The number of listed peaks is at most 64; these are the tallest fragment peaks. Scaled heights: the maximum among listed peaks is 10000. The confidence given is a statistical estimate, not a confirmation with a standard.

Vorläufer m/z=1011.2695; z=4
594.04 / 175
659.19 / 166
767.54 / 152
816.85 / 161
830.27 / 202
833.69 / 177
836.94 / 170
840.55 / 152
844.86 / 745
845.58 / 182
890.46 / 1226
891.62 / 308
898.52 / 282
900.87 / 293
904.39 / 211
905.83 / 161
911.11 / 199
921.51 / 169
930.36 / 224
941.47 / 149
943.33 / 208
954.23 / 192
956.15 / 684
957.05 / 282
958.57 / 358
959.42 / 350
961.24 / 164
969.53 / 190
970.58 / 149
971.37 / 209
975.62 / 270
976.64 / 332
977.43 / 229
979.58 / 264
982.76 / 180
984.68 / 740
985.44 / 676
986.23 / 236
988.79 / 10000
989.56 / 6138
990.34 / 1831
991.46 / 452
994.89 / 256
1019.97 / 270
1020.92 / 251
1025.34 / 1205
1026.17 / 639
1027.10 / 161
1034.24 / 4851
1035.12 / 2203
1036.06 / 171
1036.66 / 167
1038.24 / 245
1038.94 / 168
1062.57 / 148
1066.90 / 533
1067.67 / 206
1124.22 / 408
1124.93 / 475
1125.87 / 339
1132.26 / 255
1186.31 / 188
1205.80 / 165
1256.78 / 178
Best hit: FVPREEGPYEVEVTYDGVPVPGSPFPLE(cam)AVAPTKPSK (20%) / FVPREEGPYEVEVTYDGVPVPGSPFPLEAVAPTK(cam)PSK (15%)
Measured neutral mass: 4041.049 Da
Assignments (top candidate):
m/z 890.46: y17++
m/z 988.79: y19++
m/z 1124.22: y22++
m/z 1034.24: b18++
m/z 1132.26: b20++
m/z 1025.34: b18-H2O++ or b18-NH3++

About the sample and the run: Protease: trypsin. Fragment ions were generated by CID. Fragment tolerance: 0.5 m/z.